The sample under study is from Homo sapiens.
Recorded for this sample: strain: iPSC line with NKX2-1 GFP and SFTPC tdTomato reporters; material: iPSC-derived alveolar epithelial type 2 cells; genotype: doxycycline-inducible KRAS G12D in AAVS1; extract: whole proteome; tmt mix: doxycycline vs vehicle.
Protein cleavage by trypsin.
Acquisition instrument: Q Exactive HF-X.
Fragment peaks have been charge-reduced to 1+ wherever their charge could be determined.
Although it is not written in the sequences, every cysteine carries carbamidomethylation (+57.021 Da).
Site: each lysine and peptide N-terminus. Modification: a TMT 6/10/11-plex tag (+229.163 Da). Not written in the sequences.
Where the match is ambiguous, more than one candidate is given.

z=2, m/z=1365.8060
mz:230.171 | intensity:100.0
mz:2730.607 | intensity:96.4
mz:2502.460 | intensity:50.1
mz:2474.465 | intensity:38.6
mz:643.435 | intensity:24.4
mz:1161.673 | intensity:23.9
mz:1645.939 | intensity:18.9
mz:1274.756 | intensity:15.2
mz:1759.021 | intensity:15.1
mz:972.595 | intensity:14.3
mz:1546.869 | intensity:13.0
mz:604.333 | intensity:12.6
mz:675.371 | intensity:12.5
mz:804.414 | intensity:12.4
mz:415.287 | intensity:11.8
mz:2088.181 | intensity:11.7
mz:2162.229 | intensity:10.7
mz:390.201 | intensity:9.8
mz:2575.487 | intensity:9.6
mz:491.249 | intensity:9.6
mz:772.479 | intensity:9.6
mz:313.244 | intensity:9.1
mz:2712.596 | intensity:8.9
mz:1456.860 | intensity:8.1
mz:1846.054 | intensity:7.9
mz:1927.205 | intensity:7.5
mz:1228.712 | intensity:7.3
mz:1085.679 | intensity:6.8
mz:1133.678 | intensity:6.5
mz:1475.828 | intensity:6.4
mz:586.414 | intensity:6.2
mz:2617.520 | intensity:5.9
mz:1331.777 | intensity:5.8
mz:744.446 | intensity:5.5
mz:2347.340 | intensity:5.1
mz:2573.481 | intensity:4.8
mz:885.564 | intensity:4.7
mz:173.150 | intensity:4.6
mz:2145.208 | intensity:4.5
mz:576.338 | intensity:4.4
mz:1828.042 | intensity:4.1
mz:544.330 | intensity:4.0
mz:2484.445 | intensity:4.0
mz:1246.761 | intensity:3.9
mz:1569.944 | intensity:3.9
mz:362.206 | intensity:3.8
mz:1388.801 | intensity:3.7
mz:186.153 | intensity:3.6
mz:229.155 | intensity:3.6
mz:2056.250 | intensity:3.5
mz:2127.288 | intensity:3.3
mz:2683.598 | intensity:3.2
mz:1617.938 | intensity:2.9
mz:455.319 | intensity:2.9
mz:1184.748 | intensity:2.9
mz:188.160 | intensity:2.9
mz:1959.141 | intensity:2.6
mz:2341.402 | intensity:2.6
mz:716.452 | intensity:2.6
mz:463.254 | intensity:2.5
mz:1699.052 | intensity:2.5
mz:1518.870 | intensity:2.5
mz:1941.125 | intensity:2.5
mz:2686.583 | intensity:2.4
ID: CTLAEKLGGSAVISLEGKPL
Assignment confidence: 0.99
PTMs: only the fixed ones; Molecular formula: C113[13C]12H215N26[15N]3O35S; Precursor mass error: +0.2 ppm; Explained intensity: 88%; Bond coverage: 18 of 19; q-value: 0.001; Protein match: Cofilin-1 (CFL1, P23528); Residues: 147-166; Taxon: Homo sapiens; Order taken from the database: P19-L20
Annotation:
* 229.16 = y2
* 230.17 = tag ion
* 362.21 = a1
* 390.20 = b1
* 415.29 = int. GK
* 455.32 = int. KP
* 463.25 = a2
* 491.25 = b2
* 544.33 = int. EGK
* 576.34 = a3
* 586.41 = y3
* 604.33 = b3
* 643.44 = y4
* 675.37 = b4
* 772.48 = y5
* 804.41 = b5
* 885.56 = y6
* 972.60 = y7
* 1085.68 = y8
* 1133.68 = a6
* 1161.67 = b6
* 1184.75 = y9
* 1246.76 = a7
* 1274.76 = b7
* 1331.78 = b8
* 1388.80 = b9
* 1456.86 = y13
* 1475.83 = b10
* 1518.87 = a11
* 1546.87 = b11
* 1569.94 = y14
* 1617.94 = a12
* 1645.94 = b12
* 1759.02 = b13
* 1828.04 = b14-H2O
* 1846.05 = b14
* 1927.21 = y15
* 1941.13 = b15-H2O
* 1959.14 = b15
* 2056.25 = y16
* 2088.18 = b16
* 2127.29 = y17
* 2145.21 = b17
* 2341.40 = y19
* 2474.47 = a18
* 2484.45 = b18-H2O
* 2502.46 = b18
* 2730.61 = precursor